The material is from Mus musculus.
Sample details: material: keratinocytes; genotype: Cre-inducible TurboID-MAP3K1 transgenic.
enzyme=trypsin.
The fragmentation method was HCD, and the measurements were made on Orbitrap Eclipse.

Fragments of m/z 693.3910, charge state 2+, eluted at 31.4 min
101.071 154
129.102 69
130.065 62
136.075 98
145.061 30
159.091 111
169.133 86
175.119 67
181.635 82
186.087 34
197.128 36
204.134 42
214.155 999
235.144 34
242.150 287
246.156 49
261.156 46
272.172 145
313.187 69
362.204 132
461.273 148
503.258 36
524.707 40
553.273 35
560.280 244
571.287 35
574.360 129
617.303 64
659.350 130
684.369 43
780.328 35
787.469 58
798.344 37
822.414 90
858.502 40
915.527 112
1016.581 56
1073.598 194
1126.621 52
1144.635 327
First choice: [Carbamidomethyl]-AIAGTGANVIVTGGK
Probability correct: 0.60
Close rivals: something else - 0.40
Fragment matches: 204.134 y_2 +GK, 261.156 y_3 +G, 362.204 y_4 +T, 461.273 y_5 +V, 574.360 y_6 +I, 787.469 y_8 +NV, 858.502 y_9 +A, 915.527 y_10 +G, 1016.581 y_11 +T, 1073.598 y_12 +G, 1144.635 y_13 +A, 242.150 b_2 +[Carbamidomethyl]-AI, 313.187 b_3 +A, 129.102 y_1-H2O, 1126.621 y_13-H2O, 101.071 a_1, 214.155 a_2, 186.087 int. AN